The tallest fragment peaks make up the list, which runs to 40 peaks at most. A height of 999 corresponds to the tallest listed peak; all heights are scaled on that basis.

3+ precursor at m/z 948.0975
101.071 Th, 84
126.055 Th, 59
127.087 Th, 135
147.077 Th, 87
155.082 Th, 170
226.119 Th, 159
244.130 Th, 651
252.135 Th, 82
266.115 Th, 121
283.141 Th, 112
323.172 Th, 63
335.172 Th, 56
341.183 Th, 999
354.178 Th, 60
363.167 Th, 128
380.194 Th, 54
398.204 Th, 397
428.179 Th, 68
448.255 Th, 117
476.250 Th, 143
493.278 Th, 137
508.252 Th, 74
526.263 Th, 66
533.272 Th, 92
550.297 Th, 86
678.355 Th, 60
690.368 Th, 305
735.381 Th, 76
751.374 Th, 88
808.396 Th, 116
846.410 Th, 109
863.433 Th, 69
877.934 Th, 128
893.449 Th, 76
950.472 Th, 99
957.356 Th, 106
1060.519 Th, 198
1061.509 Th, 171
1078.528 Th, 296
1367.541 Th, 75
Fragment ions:
mz,ion
147.077,y1 +Q
244.130,y2 +P
341.183,y3 +P
398.204,y4 +G
526.263,y5 +Q
751.374,y7 +PQ
808.396,y8 +G
283.141,b3 +QGP
380.194,b4 +P
493.278,b5 +L
550.297,b6 +G
735.381,b8 +GQ
863.433,b9 +Q
950.472,b10 +S
1078.528,b11 +Q
226.119,y2-H2O
323.172,y3-H2O
266.115,b3-NH3
363.167,b4-NH3
476.250,b5-NH3
533.272,b6-NH3
846.410,b9-NH3
1060.519,b11-H2O
1061.509,b11-NH3
101.071,a1
127.087,internal GP-CO
155.082,internal GP
252.135,internal GPP
354.178,internal PQQ
428.179,internal PSAGD
508.252,internal PQQGP
Proposed peptides:
  QGPPLGGQQSQPSAGDGNQDDGPQQGPPQ [high]
Theoretical neutral mass: 2841.2550 Da | Mass error: +5.5 ppm | Share of listed intensity explained: 84% | Bond coverage: 15 of 28

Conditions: The sample derives from Homo sapiens. The sample: material: stimulated saliva; extract: LysC and trypsin digest; method: nano-LC C18 reversed phase, Q Exactive HF, top12 DDA HCD. Fragmented by HCD.